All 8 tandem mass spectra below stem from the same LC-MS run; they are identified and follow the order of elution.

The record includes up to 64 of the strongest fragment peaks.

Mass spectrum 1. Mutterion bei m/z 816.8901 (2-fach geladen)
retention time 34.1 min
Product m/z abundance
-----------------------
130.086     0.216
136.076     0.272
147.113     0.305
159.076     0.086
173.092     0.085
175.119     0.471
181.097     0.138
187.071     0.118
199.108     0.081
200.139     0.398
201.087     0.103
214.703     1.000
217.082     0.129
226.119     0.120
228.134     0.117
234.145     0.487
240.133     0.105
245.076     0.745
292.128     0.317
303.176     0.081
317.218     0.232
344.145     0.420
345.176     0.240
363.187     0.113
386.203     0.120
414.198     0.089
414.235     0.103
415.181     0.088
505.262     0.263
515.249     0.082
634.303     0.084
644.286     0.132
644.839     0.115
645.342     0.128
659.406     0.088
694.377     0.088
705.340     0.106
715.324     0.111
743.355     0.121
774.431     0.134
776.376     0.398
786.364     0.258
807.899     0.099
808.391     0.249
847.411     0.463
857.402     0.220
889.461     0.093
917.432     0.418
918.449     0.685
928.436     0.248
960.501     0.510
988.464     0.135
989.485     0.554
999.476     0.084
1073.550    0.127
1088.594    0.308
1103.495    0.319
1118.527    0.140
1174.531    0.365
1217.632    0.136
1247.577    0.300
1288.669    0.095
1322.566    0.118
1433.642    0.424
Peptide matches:
- AKADEEAAAAAEAAESK | 99%
Cleavages seen: 13 of 16
Residues the ladder does not order: A1-K2, A3-D4
Marked peaks: 130.086 y(1)-NH3, 147.113 y(1), 159.076 AD-CO internal, 173.092 EA-CO internal, 187.071 AD internal, 200.139 b(2), 201.087 EA internal, 217.082 ES internal, 234.145 y(2), 245.076 DE internal, 345.176 y(3)-H2O, 363.187 y(3), 386.203 b(4), 505.262 y(5), 515.249 b(5), 634.303 y(6), 644.286 b(6), 705.340 y(7), 715.324 b(7), 776.376 y(8), 786.364 b(8), 847.411 y(9), 857.402 b(9), 918.449 y(10), 928.436 b(10), 989.485 y(11), 999.476 b(11), 1118.527 y(12), 1247.577 y(13), 1433.642 y(15)

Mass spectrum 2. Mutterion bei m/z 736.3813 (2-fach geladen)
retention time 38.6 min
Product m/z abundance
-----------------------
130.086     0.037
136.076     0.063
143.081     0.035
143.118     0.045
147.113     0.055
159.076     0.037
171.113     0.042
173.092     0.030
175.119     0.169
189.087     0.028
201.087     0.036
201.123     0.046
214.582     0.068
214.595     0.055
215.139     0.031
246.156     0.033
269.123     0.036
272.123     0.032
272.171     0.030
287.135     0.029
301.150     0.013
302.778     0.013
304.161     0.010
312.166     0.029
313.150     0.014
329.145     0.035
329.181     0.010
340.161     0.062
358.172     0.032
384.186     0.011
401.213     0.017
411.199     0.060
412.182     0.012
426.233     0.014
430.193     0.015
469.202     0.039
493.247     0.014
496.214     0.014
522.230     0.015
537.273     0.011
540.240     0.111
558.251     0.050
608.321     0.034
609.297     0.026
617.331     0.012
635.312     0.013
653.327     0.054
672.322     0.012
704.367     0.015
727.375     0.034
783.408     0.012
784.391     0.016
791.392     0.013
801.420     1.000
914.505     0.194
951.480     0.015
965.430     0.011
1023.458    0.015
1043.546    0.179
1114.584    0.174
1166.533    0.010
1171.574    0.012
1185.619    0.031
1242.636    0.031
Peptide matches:
- AGTGAAEIPSSAAAAAR | 99%
Cleavages seen: 10 of 16
Residues the ladder does not order: A1-T3, S11-A15
Marked peaks: 143.081 AA internal, 159.076 GT internal, 173.092 AE-CO internal, 175.119 y(1), 201.087 AE internal, 246.156 y(2), 269.123 b(4)-H2O, 272.123 AAE internal, 287.135 b(4), 301.150 TGAA internal, 329.145 GAAE internal, 340.161 b(5)-H2O, 358.172 b(5), 401.213 y(9)(2+), 411.199 b(6)-H2O, 540.240 b(7)-H2O, 558.251 b(7), 617.331 y(7), 653.327 b(8)-H2O, 704.367 y(8), 727.375 parent-H2O(2+), 783.408 y(9)-H2O, 784.391 y(9)-NH3, 801.420 y(9), 914.505 y(10), 1043.546 y(11), 1114.584 y(12), 1185.619 y(13), 1242.636 y(14)

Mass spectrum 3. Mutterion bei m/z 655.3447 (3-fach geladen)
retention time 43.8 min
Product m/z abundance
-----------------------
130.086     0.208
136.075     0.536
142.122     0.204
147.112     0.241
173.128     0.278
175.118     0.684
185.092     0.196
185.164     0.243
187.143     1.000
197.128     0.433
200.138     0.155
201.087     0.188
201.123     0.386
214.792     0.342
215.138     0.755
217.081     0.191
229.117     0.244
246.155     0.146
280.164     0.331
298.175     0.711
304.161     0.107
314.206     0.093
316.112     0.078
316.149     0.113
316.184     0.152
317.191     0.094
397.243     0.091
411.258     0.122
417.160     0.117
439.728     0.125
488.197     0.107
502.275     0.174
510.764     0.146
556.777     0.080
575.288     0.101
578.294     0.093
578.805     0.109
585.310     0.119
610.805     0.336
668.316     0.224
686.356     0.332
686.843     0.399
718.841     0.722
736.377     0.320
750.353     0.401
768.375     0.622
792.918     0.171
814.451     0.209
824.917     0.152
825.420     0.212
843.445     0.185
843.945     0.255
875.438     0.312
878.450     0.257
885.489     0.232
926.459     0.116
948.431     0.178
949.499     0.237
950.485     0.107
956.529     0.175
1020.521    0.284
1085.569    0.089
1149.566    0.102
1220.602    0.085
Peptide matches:
- LTTLVTDTEAAKAM(+15.99)GQAAR | 99%
Cleavages seen: 10 of 18
Residues the ladder does not order: L1-T2, T8-M14, G15-Q16
Marked peaks: 173.128 VT-CO internal, 175.118 y(1), 187.143 a(2), 197.128 b(2)-H2O, 200.138 AK internal, 201.087 EA internal, 201.123 VT internal, 215.138 b(2), 217.081 TD internal, 246.155 y(2), 298.175 b(3)-H2O, 314.206 TLV internal, 316.149 VTD internal, 316.184 b(3), 317.191 y(3), 411.258 b(4)-H2O, 417.160 DTEA internal, 502.275 y(5), 578.805 y(12)-CH4SO(2+), 585.310 y(6)-CH4SO, 610.805 y(12)(2+), 668.316 y(13)(2+), 686.843 y(14)-CH4SO(2+), 718.841 y(14)(2+), 736.377 y(15)-CH4SO(2+), 768.375 y(15)(2+), 792.918 y(16)-CH4SO(2+), 824.917 y(16)(2+), 825.420 y(16)(2+) isotope, 843.445 y(17)-CH4SO(2+), 843.945 y(17)-CH4SO(2+) isotope, 875.438 y(17)(2+), 1220.602 y(12)

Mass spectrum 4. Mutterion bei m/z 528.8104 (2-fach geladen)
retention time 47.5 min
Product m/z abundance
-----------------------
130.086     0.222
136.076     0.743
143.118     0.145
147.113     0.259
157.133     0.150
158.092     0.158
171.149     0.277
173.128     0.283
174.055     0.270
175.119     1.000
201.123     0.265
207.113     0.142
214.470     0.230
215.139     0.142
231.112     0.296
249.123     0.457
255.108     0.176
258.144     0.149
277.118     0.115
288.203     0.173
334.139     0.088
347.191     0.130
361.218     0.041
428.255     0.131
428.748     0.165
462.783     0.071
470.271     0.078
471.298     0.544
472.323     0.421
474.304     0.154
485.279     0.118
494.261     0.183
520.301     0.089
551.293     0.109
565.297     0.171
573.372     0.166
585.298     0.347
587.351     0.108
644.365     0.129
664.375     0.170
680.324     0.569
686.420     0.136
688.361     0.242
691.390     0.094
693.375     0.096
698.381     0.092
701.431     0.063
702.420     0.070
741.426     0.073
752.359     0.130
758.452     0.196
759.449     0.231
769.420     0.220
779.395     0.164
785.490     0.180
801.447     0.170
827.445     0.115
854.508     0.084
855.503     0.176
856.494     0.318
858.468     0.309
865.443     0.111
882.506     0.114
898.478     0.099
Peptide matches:
- DRVVDLALR | 99%
Cleavages seen: 8 of 8
Residues the ladder does not order: none
Marked peaks: 158.092 y(1)-NH3, 175.119 y(1), 255.108 b(2)-NH3, 288.203 y(2), 462.783 y(8)-NH3(2+), 470.271 b(4), 471.298 y(8)(2+), 472.323 y(4), 520.301 parent-NH3(2+), 585.298 b(5), 587.351 y(5), 686.420 y(6), 698.381 b(6), 741.426 a(7), 769.420 b(7), 785.490 y(7), 854.508 a(8), 882.506 b(8)

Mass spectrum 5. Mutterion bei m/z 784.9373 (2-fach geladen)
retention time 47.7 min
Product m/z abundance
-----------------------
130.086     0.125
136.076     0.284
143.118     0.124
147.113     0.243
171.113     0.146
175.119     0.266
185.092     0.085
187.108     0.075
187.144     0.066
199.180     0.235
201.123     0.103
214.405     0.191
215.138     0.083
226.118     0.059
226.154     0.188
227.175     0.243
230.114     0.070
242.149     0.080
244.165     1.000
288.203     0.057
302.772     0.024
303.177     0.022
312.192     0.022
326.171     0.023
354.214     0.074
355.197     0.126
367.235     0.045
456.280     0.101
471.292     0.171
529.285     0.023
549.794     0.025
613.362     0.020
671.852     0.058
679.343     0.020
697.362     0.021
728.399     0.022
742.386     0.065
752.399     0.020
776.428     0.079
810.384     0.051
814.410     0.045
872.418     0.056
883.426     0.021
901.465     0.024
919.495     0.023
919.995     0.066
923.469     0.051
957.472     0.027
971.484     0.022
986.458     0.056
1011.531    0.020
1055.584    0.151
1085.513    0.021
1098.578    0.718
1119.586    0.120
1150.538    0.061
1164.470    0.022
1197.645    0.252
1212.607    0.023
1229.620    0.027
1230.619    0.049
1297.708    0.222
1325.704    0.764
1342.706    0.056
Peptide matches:
- ILIGDRDVTDVQPK | 99%
Cleavages seen: 9 of 13
Residues the ladder does not order: G4-D5, D7-D10
Marked peaks: 130.086 y(1)-NH3, 143.118 IG-CO internal, 147.113 y(1), 171.113 IG internal, 199.180 a(2), 201.123 VT internal, 226.118 QP internal, 226.154 y(2)-H2O, 227.175 b(2), 244.165 y(2), 354.214 y(3)-H2O, 355.197 y(3)-NH3, 471.292 y(4), 529.285 y(9)(2+), 549.794 b(10)(2+), 671.852 y(12)(2+), 728.399 y(13)(2+), 776.428 parent-NH3(2+), 901.465 y(8), 1098.578 b(10), 1197.645 b(11), 1229.620 y(11), 1297.708 a(12), 1325.704 b(12), 1342.706 y(12)

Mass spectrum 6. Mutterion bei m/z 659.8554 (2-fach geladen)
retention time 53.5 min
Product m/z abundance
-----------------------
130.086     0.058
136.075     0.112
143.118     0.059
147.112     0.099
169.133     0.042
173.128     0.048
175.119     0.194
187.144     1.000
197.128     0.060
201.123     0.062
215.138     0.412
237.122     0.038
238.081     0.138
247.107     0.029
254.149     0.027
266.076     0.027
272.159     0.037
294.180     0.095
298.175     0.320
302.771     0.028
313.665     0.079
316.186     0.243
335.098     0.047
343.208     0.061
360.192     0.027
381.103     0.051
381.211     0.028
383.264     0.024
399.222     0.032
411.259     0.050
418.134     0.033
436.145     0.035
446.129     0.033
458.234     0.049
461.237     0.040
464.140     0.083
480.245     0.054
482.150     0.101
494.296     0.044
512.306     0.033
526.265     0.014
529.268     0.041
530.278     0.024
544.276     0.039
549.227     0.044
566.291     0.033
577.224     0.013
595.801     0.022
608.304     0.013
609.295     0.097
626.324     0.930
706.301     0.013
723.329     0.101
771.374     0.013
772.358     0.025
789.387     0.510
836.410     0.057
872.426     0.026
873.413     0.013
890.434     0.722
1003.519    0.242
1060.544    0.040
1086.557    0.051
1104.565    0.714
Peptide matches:
- TITITYPADPAR | 99%
Cleavages seen: 9 of 11
Residues the ladder does not order: T1-I2, P10-A11
Marked peaks: 136.075 Imm-Y, 175.119 y(1), 187.144 a(2), 197.128 b(2)-H2O, 215.138 b(2), 298.175 b(3)-H2O, 313.665 y(6)(2+), 316.186 b(3), 343.208 y(3), 411.259 b(4)-H2O, 458.234 y(4), 512.306 b(5)-H2O, 529.268 y(5), 544.276 y(10)-NH3(2+), 609.295 y(6)-NH3, 626.324 y(6), 771.374 y(7)-H2O, 772.358 y(7)-NH3, 789.387 y(7), 872.426 y(8)-H2O, 873.413 y(8)-NH3, 890.434 y(8), 1003.519 y(9), 1086.557 y(10)-H2O, 1104.565 y(10)

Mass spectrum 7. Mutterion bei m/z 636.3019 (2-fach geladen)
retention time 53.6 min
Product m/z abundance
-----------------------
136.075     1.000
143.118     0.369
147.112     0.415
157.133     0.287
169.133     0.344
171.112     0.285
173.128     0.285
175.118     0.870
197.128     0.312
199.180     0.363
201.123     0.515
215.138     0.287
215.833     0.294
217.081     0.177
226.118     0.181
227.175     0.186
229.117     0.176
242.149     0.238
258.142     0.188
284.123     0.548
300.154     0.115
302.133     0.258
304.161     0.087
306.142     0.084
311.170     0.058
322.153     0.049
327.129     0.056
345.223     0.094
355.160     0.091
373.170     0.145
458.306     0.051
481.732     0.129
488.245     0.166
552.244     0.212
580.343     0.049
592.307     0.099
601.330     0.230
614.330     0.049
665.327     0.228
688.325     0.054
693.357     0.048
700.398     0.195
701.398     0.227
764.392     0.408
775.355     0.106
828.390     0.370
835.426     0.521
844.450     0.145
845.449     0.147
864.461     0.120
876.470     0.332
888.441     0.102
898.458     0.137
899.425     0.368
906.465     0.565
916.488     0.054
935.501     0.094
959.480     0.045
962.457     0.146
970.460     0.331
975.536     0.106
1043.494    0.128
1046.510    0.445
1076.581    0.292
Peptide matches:
- DSVAAYLTEM(+15.99)R | 99%
Cleavages seen: 7 of 10
Residues the ladder does not order: D1-V3, T8-E9
Marked peaks: 136.075 Imm-Y, 175.118 y(1), 242.149 VAA internal, 258.142 SVA internal, 284.123 b(3)-H2O, 302.133 b(3), 306.142 AAY internal, 322.153 y(2), 355.160 b(4)-H2O, 373.170 b(4), 488.245 y(4)-CH4SO, 552.244 y(4), 601.330 y(5)-CH4SO, 665.327 y(5), 764.392 y(6)-CH4SO, 828.390 y(6), 835.426 y(7)-CH4SO, 899.425 y(7), 906.465 y(8)-CH4SO, 970.460 y(8)

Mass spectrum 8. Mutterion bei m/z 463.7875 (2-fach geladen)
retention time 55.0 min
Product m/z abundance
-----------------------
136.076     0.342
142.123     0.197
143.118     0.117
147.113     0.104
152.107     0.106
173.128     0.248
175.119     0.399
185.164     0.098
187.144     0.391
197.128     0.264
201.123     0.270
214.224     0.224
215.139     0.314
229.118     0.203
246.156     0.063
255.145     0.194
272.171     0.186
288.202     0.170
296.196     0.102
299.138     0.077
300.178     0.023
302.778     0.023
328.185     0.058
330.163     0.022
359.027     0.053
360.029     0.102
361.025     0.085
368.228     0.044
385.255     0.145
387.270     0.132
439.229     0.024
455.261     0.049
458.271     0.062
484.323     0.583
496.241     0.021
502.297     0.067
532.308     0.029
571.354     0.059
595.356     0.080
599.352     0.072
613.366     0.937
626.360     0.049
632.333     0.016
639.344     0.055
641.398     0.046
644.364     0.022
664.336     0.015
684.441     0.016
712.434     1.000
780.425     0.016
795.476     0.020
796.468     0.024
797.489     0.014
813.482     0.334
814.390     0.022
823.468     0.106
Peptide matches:
- LTVEVLPR | 99%
Cleavages seen: 7 of 7
Residues the ladder does not order: none
Marked peaks: 173.128 TV-CO internal, 175.119 y(1), 187.144 a(2), 197.128 b(2)-H2O, 201.123 TV internal, 215.139 b(2), 229.118 VE internal, 255.145 y(2)-NH3, 272.171 y(2), 296.196 b(3)-H2O, 328.185 VEV internal, 330.163 TVE internal, 368.228 y(3)-NH3, 385.255 y(3), 484.323 y(4), 595.356 y(5)-H2O, 613.366 y(5), 712.434 y(6), 795.476 y(7)-H2O, 813.482 y(7)

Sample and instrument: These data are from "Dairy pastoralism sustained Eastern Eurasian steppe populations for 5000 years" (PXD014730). Conditions of this sample: organism: Homo sapiens (ancient); material: dental calculus; extract: demineralized, SP3 protein extraction. Proteolytic enzyme: trypsin. Run on Q Exactive.